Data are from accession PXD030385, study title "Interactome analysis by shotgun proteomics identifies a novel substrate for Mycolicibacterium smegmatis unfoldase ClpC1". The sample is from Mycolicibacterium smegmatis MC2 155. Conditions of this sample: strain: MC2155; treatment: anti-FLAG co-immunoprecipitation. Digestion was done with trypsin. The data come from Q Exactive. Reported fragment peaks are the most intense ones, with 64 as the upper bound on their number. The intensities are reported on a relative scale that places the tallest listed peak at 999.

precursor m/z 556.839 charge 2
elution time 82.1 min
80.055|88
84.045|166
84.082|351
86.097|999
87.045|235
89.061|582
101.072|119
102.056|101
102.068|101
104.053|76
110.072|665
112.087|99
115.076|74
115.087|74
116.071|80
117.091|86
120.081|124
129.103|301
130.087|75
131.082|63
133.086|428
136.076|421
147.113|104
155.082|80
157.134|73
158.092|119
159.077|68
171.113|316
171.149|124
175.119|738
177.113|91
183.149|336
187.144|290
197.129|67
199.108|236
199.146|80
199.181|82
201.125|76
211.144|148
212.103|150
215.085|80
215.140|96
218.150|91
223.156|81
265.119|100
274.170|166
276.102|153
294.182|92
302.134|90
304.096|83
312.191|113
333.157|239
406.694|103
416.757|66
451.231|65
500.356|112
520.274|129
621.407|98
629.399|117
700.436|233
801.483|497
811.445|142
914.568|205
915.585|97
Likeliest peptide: TPLTAEVLLR
How sure: 99%
Not ruled out: -
Modified residues: none
Molecular formula: C50H89N13O15
Bonds covered: 6 of 9
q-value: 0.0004
Organism: Mycolicibacterium smegmatis
Observed mass: 1111.663 Da
Stretches of unproven order: T1-P2, V7-L9
Annotated peaks:
imm E-18: 84.05
imm L/I: 86.10
imm E: 102.06
imm R-17: 112.09
y1-17: 158.09
a2: 171.11
y1: 175.12
b2: 199.11
b3-18: 294.18
internal TAE: 302.13
b3: 312.19
y4: 500.36
y5: 629.40
y6: 700.44
y7: 801.48
y8: 914.57